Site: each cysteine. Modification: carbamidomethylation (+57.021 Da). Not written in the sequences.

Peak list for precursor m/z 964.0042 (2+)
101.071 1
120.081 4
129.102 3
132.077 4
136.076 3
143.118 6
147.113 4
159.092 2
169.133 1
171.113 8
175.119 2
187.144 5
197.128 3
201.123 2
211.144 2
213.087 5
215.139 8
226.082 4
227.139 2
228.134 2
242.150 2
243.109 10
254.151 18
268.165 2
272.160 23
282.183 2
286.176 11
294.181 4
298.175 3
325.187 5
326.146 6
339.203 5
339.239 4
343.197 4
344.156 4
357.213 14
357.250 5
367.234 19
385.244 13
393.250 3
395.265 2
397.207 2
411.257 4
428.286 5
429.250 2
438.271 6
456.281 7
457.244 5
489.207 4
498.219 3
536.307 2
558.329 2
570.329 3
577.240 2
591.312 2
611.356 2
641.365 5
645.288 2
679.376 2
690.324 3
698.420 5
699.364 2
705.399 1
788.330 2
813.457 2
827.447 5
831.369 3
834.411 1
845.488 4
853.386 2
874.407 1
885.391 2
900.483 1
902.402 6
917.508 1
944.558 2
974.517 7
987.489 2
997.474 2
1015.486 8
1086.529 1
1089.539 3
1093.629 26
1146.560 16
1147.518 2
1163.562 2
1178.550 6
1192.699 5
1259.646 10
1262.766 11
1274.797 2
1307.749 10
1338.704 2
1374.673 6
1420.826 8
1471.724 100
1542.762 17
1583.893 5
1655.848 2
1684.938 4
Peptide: AVTLAPDIGDFWALYFK
ID confidence: almost certain, 99%
Alternative assignments: none
Modifications: none
Chemical formula: C95H135N19O24
Theoretical neutral mass: 1925.9927 Da
Precursor mass error: +0.6 ppm
Intensity explained: 61%
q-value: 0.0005
Observed mass: 1925.994 Da
Peaks accounted for: 120.081 is imm(F) | 129.102 is y1-H2O+ | 136.076 is imm(Y) | 143.118 is a2+ | 147.113 is y1+ | 159.092 is imm(W) | 171.113 is b2+ | 187.144 is TL-CO internal | 197.128 is TL-H2O internal | 201.123 is VT internal | 213.087 is PD internal | 215.139 is TL internal | 254.151 is b3-H2O+ | 268.165 is TLA-H2O internal | 272.160 is b3+ | 282.183 is LAP internal | 286.176 is TLA internal | 294.181 is y2+ | 357.250 is a4+ | 367.234 is b4-H2O+ | 385.244 is b4+ | 397.207 is LAPD internal | 428.286 is a5+ | 438.271 is b5-H2O+ | 456.281 is b5+ | 457.244 is y3+ | 498.219 is PDIGD internal | 570.329 is y4+ | 641.365 is y5+ | 645.288 is PDIGDF internal | 827.447 is y6+ | 974.517 is y7+ | 1089.539 is y8+ | 1146.560 is y9+ | 1259.646 is y10+ | 1374.673 is y11+ | 1471.724 is y12+ | 1542.762 is y13+ | 1655.848 is y14+

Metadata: organism=Nicotiana benthamiana. Recorded for this sample: material: leaf nuclear fractions and isolated Cajal bodies; extract: fluorescence-activated sorted nuclei and particles, crosslink reversed; method: label-free, Orbitrap Exploris 480, top20 HCD; pooled peak list. The protein sample was treated with trypsin for digestion. Multiply charged fragments may be listed at their singly charged m/z, since the data were charge-deconvoluted.